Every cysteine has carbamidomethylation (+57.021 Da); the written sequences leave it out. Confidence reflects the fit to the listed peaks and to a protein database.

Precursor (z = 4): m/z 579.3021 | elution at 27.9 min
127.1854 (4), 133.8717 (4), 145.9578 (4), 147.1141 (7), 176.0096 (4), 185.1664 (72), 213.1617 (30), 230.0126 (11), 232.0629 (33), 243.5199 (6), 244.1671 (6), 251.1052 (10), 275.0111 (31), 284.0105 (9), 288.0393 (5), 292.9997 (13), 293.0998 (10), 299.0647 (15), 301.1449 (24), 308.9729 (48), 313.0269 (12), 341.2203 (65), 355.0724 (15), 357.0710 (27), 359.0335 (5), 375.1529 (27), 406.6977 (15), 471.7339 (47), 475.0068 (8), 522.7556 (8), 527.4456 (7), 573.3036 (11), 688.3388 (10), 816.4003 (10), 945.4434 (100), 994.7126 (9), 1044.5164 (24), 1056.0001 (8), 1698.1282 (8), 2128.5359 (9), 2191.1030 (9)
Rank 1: (+42.01)-MGFEPQIRRIVEQDTMPPK [0.90]
Chemical formula: C101H164N28O30S2 | Error: +7.9 ppm | Residues whose order the peaks leave open: M1-I10, T15-M16
Identified fragments: y1 = 147.1141; y2 = 244.1671; y3 = 341.2203; y9^2 = 522.7556; y5 = 573.3036; y6 = 688.3388; y7 = 816.4003; y8 = 945.4434; y9 = 1044.5164

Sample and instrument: The sample comes from Homo sapiens. Fragmentation technique: HCD.